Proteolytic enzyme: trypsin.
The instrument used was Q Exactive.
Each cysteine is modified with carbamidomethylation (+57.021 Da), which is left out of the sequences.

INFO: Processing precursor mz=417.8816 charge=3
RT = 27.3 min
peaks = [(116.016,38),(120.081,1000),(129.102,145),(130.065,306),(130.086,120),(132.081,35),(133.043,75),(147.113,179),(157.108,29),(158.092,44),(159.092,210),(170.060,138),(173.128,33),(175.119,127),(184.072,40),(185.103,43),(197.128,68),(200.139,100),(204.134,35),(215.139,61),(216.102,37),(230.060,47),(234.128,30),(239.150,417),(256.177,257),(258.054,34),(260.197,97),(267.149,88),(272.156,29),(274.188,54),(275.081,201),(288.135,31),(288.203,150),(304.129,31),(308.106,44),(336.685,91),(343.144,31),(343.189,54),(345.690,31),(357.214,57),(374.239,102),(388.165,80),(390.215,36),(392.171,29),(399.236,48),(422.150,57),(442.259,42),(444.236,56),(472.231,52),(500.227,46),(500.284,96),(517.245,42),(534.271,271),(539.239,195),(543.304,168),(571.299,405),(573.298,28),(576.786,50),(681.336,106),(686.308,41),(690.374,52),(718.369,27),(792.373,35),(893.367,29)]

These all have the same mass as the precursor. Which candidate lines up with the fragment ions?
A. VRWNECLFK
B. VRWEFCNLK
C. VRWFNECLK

Select B (VRWEFCNLK). Matched b and y ions stand at 5 for A, 10 for B and 5 for C.

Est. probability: 0.99
Assignments: 120.081 (b2-NH3++) | 129.102 (y1-H2O) | 130.086 (y1-NH3) | 133.043 (imm C(cam)) | 147.113 (y1) | 159.092 (imm W) | 239.150 (b2-NH3) | 256.177 (b2) | 260.197 (y2) | 275.081 (internal CN) | 308.106 (internal FC) | 343.189 (internal RW) | 357.214 (y3-NH3) | 374.239 (y3) | 388.165 (internal CNL) | 422.150 (internal FCN) | 442.259 (b3) | 472.231 (internal RWE) | 517.245 (y4-NH3) | 534.271 (y4) | 543.304 (a4) | 571.299 (b4) | 576.786 (y8++) | 681.336 (y5) | 690.374 (a5) | 718.369 (b5) | 792.373 (y6-H2O)